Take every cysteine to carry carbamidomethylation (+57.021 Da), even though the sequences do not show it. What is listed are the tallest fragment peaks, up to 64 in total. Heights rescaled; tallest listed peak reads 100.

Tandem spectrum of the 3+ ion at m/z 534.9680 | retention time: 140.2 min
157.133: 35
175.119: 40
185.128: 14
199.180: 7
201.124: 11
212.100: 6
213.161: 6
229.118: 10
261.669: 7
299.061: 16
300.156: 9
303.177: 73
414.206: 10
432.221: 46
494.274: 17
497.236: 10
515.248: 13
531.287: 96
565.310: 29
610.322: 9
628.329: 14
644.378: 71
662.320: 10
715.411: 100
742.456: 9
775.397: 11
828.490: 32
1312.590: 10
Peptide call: FGLDASALLAIVEQR
Assignment confidence: 99%
Modifications: none
Elemental formula: C72H119N19O22
Explained intensity: 80%
Cleavages seen: 8 of 14
Order not shown by the fragments: F1-A7
Annotation:
  157.133 internal AL-CO
  175.119 y1
  185.128 internal AL
  201.124 internal LD-CO
  213.161 internal IV
  229.118 internal LD
  300.156 internal LDA
  303.177 y2
  414.206 y3-H2O
  432.221 y3
  531.287 y4
  644.378 y5
  662.320 b7
  715.411 y6
  775.397 b8
  828.490 y7

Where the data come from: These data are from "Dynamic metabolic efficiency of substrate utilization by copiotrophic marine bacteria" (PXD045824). Species listed for the study: Alteromonas macleodii and Ruegeria pomeroyi DSS-3. Conditions of this sample: strain: DSS-3; material: cells; medium: acetate. Enzymatic digestion was performed using trypsin. Instrument = Orbitrap Fusion.